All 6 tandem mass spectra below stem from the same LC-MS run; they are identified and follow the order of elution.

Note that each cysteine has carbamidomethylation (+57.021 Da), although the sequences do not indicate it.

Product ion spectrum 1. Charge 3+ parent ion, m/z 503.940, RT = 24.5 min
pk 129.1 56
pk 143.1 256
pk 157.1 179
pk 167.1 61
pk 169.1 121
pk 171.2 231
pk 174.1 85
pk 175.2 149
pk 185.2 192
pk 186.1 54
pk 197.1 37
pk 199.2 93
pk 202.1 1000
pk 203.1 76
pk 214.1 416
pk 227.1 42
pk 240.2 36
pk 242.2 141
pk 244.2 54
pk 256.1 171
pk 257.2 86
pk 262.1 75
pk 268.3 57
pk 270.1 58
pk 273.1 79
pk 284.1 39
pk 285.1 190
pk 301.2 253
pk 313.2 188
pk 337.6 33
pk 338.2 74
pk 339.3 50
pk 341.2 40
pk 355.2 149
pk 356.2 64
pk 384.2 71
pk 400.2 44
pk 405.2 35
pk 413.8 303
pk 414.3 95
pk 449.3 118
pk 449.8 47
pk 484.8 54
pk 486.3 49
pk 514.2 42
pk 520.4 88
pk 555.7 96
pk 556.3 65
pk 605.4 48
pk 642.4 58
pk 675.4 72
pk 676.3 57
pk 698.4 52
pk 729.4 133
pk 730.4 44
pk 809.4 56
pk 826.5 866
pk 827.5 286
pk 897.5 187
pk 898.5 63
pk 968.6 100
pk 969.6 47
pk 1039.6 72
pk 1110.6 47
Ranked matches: {"SNVVAAAAPSQNRPK": 0.99}
Peaks accounted for:
pk 129.1 56 y1-H2O
pk 143.1 256 ?
pk 157.1 179 ?
pk 167.1 61 ?
pk 169.1 121 ?
pk 171.2 231 ?
pk 174.1 85 a2
pk 175.2 149 ?
pk 185.2 192 b2-NH3
pk 186.1 54 ?
pk 197.1 37 ?
pk 199.2 93 ?
pk 202.1 1000 b2
pk 203.1 76 ?
pk 214.1 416 ?
pk 227.1 42 ?
pk 240.2 36 ?
pk 242.2 141 ?
pk 244.2 54 y2
pk 256.1 171 ?
pk 257.2 86 ?
pk 262.1 75 ?
pk 268.3 57 ?
pk 270.1 58 ?
pk 273.1 79 a3
pk 284.1 39 b3-NH3
pk 285.1 190 ?
pk 301.2 253 b3
pk 313.2 188 ?
pk 337.6 33 ?
pk 338.2 74 ?
pk 339.3 50 ?
pk 341.2 40 ?
pk 355.2 149 ?
pk 356.2 64 ?
pk 384.2 71 ?
pk 400.2 44 ?
pk 405.2 35 ?
pk 413.8 303 y7 2+
pk 414.3 95 ?
pk 449.3 118 y8 2+
pk 449.8 47 ?
pk 484.8 54 y9 2+
pk 486.3 49 ?
pk 514.2 42 ?
pk 520.4 88 y10 2+
pk 555.7 96 b12 2+ or y11 2+
pk 556.3 65 ?
pk 605.4 48 y12 2+
pk 642.4 58 y5
pk 675.4 72 ?
pk 676.3 57 ?
pk 698.4 52 ?
pk 729.4 133 y6
pk 730.4 44 y6 isotope
pk 809.4 56 y7-NH3
pk 826.5 866 y7
pk 827.5 286 y7 isotope
pk 897.5 187 y8
pk 898.5 63 y8 isotope
pk 968.6 100 y9
pk 969.6 47 y9 isotope
pk 1039.6 72 y10
pk 1110.6 47 ?

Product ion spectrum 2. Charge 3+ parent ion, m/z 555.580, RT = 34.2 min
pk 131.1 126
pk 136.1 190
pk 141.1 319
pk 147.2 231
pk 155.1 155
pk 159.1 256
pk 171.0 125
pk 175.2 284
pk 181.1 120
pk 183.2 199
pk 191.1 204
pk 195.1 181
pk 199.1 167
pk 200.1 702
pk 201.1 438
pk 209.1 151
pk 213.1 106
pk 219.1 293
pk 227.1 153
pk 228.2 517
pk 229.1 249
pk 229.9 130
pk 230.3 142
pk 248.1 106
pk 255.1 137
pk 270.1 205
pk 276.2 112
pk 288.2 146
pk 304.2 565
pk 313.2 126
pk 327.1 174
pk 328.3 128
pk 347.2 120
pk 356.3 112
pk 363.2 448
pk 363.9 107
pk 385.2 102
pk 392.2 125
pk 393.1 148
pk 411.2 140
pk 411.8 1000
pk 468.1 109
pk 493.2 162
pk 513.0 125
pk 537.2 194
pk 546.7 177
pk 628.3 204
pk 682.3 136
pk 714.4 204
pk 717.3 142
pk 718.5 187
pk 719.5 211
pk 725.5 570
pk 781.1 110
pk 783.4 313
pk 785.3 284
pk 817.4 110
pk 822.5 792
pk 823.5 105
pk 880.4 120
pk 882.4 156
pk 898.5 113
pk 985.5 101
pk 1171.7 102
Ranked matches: {"M[Oxidation]AQM[Oxidation]VSSLASHADER": 0.99}
Peaks accounted for:
pk 131.1 126 ?
pk 136.1 190 ?
pk 141.1 319 ?
pk 147.2 231 ?
pk 155.1 155 ?
pk 159.1 256 ?
pk 171.0 125 ?
pk 175.2 284 y1
pk 181.1 120 ?
pk 183.2 199 ?
pk 191.1 204 a2
pk 195.1 181 ?
pk 199.1 167 ?
pk 200.1 702 ?
pk 201.1 438 ?
pk 209.1 151 ?
pk 213.1 106 ?
pk 219.1 293 b2
pk 227.1 153 ?
pk 228.2 517 ?
pk 229.1 249 ?
pk 229.9 130 ?
pk 230.3 142 ?
pk 248.1 106 ?
pk 255.1 137 ?
pk 270.1 205 ?
pk 276.2 112 ?
pk 288.2 146 ?
pk 304.2 565 y2
pk 313.2 126 ?
pk 327.1 174 ?
pk 328.3 128 ?
pk 347.2 120 b3
pk 356.3 112 ?
pk 363.2 448 ?
pk 363.9 107 ?
pk 385.2 102 ?
pk 392.2 125 ?
pk 393.1 148 y7 2+
pk 411.2 140 ?
pk 411.8 1000 ?
pk 468.1 109 ?
pk 493.2 162 y9 2+
pk 513.0 125 ?
pk 537.2 194 y10 2+
pk 546.7 177 ?
pk 628.3 204 ?
pk 682.3 136 ?
pk 714.4 204 y6
pk 717.3 142 ?
pk 718.5 187 ?
pk 719.5 211 ?
pk 725.5 570 ?
pk 781.1 110 ?
pk 783.4 313 ?
pk 785.3 284 y7
pk 817.4 110 ?
pk 822.5 792 ?
pk 823.5 105 ?
pk 880.4 120 b8
pk 882.4 156 ?
pk 898.5 113 y8
pk 985.5 101 y9
pk 1171.7 102 y11

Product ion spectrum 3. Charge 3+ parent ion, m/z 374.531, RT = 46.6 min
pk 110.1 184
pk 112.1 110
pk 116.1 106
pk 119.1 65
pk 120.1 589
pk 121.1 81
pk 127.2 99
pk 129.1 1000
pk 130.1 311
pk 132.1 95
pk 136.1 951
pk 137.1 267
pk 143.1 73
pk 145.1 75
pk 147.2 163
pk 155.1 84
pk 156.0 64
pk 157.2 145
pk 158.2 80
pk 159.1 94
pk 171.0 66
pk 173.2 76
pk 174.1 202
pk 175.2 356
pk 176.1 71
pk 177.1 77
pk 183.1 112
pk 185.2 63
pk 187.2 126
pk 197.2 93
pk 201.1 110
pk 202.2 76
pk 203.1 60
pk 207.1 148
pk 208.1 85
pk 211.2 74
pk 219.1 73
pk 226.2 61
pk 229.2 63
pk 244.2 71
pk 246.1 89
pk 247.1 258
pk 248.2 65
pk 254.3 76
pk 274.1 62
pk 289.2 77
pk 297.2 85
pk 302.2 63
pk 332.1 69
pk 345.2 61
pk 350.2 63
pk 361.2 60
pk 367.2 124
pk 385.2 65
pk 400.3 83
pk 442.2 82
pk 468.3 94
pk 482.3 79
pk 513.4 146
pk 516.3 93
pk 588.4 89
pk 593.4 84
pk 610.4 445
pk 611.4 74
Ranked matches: {"WAHDLGPVAR": 0.90}
Peaks accounted for:
pk 110.1 184 immonium H
pk 112.1 110 ?
pk 116.1 106 ?
pk 119.1 65 ?
pk 120.1 589 ?
pk 121.1 81 ?
pk 127.2 99 ?
pk 129.1 1000 ?
pk 130.1 311 ?
pk 132.1 95 ?
pk 136.1 951 ?
pk 137.1 267 ?
pk 143.1 73 ?
pk 145.1 75 ?
pk 147.2 163 ?
pk 155.1 84 ?
pk 156.0 64 ?
pk 157.2 145 y1-H2O
pk 158.2 80 ?
pk 159.1 94 immonium W
pk 171.0 66 ?
pk 173.2 76 ?
pk 174.1 202 ?
pk 175.2 356 y1
pk 176.1 71 ?
pk 177.1 77 ?
pk 183.1 112 ?
pk 185.2 63 ?
pk 187.2 126 ?
pk 197.2 93 ?
pk 201.1 110 ?
pk 202.2 76 ?
pk 203.1 60 ?
pk 207.1 148 ?
pk 208.1 85 ?
pk 211.2 74 ?
pk 219.1 73 ?
pk 226.2 61 ?
pk 229.2 63 ?
pk 244.2 71 ?
pk 246.1 89 y2
pk 247.1 258 ?
pk 248.2 65 ?
pk 254.3 76 ?
pk 274.1 62 ?
pk 289.2 77 ?
pk 297.2 85 ?
pk 302.2 63 ?
pk 332.1 69 ?
pk 345.2 61 y3
pk 350.2 63 ?
pk 361.2 60 ?
pk 367.2 124 a3
pk 385.2 65 ?
pk 400.3 83 ?
pk 442.2 82 y4
pk 468.3 94 y9 2+
pk 482.3 79 ?
pk 513.4 146 ?
pk 516.3 93 ?
pk 588.4 89 ?
pk 593.4 84 ?
pk 610.4 445 ?
pk 611.4 74 ?

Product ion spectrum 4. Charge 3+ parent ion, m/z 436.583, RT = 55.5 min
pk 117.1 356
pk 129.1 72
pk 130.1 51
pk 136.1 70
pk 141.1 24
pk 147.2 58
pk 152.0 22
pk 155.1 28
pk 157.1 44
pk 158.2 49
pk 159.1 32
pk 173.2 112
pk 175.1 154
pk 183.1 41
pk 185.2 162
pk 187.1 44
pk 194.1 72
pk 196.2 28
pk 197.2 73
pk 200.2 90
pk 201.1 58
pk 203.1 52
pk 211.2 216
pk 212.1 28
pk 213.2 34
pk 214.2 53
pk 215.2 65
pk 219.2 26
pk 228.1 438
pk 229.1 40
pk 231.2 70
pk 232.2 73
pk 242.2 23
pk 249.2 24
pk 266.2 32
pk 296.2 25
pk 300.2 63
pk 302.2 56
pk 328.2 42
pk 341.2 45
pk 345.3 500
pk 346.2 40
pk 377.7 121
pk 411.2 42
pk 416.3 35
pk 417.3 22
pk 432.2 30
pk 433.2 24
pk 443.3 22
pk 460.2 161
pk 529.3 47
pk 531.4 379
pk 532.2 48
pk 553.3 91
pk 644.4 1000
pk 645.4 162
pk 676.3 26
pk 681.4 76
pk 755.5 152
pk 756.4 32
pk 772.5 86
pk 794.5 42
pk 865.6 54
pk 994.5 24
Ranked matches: {"VLTEALQHQLR": 0.90}
Peaks accounted for:
pk 117.1 356 ?
pk 129.1 72 ?
pk 130.1 51 ?
pk 136.1 70 ?
pk 141.1 24 ?
pk 147.2 58 ?
pk 152.0 22 ?
pk 155.1 28 ?
pk 157.1 44 y1-H2O
pk 158.2 49 ?
pk 159.1 32 ?
pk 173.2 112 ?
pk 175.1 154 y1
pk 183.1 41 ?
pk 185.2 162 a2
pk 187.1 44 ?
pk 194.1 72 ?
pk 196.2 28 ?
pk 197.2 73 ?
pk 200.2 90 ?
pk 201.1 58 ?
pk 203.1 52 ?
pk 211.2 216 ?
pk 212.1 28 ?
pk 213.2 34 b2
pk 214.2 53 ?
pk 215.2 65 ?
pk 219.2 26 ?
pk 228.1 438 y5 3+
pk 229.1 40 ?
pk 231.2 70 ?
pk 232.2 73 ?
pk 242.2 23 ?
pk 249.2 24 ?
pk 266.2 32 ?
pk 296.2 25 b3-H2O
pk 300.2 63 ?
pk 302.2 56 ?
pk 328.2 42 ?
pk 341.2 45 y5 2+
pk 345.3 500 ?
pk 346.2 40 ?
pk 377.7 121 ?
pk 411.2 42 ?
pk 416.3 35 y3
pk 417.3 22 ?
pk 432.2 30 ?
pk 433.2 24 ?
pk 443.3 22 b4
pk 460.2 161 ?
pk 529.3 47 ?
pk 531.4 379 ?
pk 532.2 48 ?
pk 553.3 91 y4
pk 644.4 1000 ?
pk 645.4 162 ?
pk 676.3 26 ?
pk 681.4 76 y5
pk 755.5 152 b7
pk 756.4 32 b7 isotope
pk 772.5 86 ?
pk 794.5 42 y6
pk 865.6 54 y7
pk 994.5 24 y8

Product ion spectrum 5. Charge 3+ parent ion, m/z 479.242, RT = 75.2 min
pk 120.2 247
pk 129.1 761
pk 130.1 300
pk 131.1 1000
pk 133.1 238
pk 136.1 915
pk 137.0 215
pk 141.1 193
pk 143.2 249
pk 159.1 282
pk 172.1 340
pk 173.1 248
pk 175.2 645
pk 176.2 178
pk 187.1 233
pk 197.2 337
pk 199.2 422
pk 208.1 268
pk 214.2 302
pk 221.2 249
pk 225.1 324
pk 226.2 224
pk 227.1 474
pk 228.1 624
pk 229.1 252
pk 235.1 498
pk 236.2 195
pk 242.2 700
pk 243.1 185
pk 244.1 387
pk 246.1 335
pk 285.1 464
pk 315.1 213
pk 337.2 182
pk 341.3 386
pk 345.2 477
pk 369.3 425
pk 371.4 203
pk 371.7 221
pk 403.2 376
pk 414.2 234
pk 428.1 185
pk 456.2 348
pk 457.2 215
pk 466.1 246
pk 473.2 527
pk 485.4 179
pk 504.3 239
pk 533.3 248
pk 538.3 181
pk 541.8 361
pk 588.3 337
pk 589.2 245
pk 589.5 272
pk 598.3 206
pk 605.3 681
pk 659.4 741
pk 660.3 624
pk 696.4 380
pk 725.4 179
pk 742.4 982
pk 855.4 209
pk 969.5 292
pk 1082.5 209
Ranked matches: {"NGIEYSIADQVAR": 0.99}
Peaks accounted for:
pk 120.2 247 ?
pk 129.1 761 ?
pk 130.1 300 ?
pk 131.1 1000 ?
pk 133.1 238 ?
pk 136.1 915 immonium Y
pk 137.0 215 ?
pk 141.1 193 ?
pk 143.2 249 ?
pk 159.1 282 ?
pk 172.1 340 b2
pk 173.1 248 ?
pk 175.2 645 y1
pk 176.2 178 ?
pk 187.1 233 ?
pk 197.2 337 ?
pk 199.2 422 ?
pk 208.1 268 ?
pk 214.2 302 ?
pk 221.2 249 ?
pk 225.1 324 ?
pk 226.2 224 ?
pk 227.1 474 ?
pk 228.1 624 y2-H2O
pk 229.1 252 ?
pk 235.1 498 ?
pk 236.2 195 ?
pk 242.2 700 ?
pk 243.1 185 ?
pk 244.1 387 ?
pk 246.1 335 y2
pk 285.1 464 b3
pk 315.1 213 ?
pk 337.2 182 ?
pk 341.3 386 ?
pk 345.2 477 y3
pk 369.3 425 ?
pk 371.4 203 ?
pk 371.7 221 ?
pk 403.2 376 ?
pk 414.2 234 b4
pk 428.1 185 ?
pk 456.2 348 ?
pk 457.2 215 ?
pk 466.1 246 ?
pk 473.2 527 y4
pk 485.4 179 ?
pk 504.3 239 ?
pk 533.3 248 ?
pk 538.3 181 ?
pk 541.8 361 ?
pk 588.3 337 y5
pk 589.2 245 ?
pk 589.5 272 ?
pk 598.3 206 ?
pk 605.3 681 ?
pk 659.4 741 y6
pk 660.3 624 ?
pk 696.4 380 ?
pk 725.4 179 ?
pk 742.4 982 ?
pk 855.4 209 ?
pk 969.5 292 ?
pk 1082.5 209 ?

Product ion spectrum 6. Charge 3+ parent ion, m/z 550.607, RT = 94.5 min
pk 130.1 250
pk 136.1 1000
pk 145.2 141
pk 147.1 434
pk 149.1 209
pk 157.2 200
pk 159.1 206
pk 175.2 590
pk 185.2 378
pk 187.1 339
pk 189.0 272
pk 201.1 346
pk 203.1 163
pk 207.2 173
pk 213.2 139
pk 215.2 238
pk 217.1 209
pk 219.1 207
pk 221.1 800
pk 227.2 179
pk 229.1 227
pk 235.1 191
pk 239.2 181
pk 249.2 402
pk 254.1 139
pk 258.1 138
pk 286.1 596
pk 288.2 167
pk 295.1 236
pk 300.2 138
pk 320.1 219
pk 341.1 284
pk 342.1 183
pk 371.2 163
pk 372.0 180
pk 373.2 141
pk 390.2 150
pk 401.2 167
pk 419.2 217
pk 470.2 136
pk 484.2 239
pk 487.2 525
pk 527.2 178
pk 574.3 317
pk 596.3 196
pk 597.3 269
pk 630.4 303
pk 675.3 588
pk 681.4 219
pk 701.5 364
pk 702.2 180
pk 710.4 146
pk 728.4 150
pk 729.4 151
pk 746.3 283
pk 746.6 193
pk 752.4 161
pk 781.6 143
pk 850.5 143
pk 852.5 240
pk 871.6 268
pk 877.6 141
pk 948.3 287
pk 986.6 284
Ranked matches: {"STITDALAMATSPQSR": 0.99}
Peaks accounted for:
pk 130.1 250 ?
pk 136.1 1000 ?
pk 145.2 141 ?
pk 147.1 434 ?
pk 149.1 209 ?
pk 157.2 200 ?
pk 159.1 206 ?
pk 175.2 590 y1
pk 185.2 378 ?
pk 187.1 339 ?
pk 189.0 272 b2
pk 201.1 346 ?
pk 203.1 163 ?
pk 207.2 173 ?
pk 213.2 139 ?
pk 215.2 238 ?
pk 217.1 209 ?
pk 219.1 207 ?
pk 221.1 800 ?
pk 227.2 179 ?
pk 229.1 227 ?
pk 235.1 191 ?
pk 239.2 181 ?
pk 249.2 402 ?
pk 254.1 139 ?
pk 258.1 138 ?
pk 286.1 596 ?
pk 288.2 167 ?
pk 295.1 236 ?
pk 300.2 138 ?
pk 320.1 219 ?
pk 341.1 284 ?
pk 342.1 183 ?
pk 371.2 163 ?
pk 372.0 180 ?
pk 373.2 141 ?
pk 390.2 150 y3
pk 401.2 167 ?
pk 419.2 217 ?
pk 470.2 136 y4-NH3
pk 484.2 239 ?
pk 487.2 525 y4
pk 527.2 178 ?
pk 574.3 317 y5
pk 596.3 196 ?
pk 597.3 269 ?
pk 630.4 303 ?
pk 675.3 588 y6
pk 681.4 219 ?
pk 701.5 364 ?
pk 702.2 180 b7
pk 710.4 146 ?
pk 728.4 150 y7-H2O
pk 729.4 151 b15-H2O 2+ or y7-NH3
pk 746.3 283 y7
pk 746.6 193 ?
pk 752.4 161 ?
pk 781.6 143 ?
pk 850.5 143 ?
pk 852.5 240 ?
pk 871.6 268 ?
pk 877.6 141 ?
pk 948.3 287 y9
pk 986.6 284 ?

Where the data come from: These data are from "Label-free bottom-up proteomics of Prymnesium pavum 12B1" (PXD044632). Species sampled: Prymnesium parvum. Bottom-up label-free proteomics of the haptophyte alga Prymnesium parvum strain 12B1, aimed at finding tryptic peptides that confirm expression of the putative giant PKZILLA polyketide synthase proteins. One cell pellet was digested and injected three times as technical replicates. Recorded for this sample: strain: 12B1; material: lyophilized cell pellet; extract: tryptic peptides (urea/SDS lysate). The protein sample was treated with trypsin for digestion. The spectra come from Orbitrap Fusion, and fragmentation was by HCD. Fragments were measured at unit resolution, so match them within 0.5 m/z.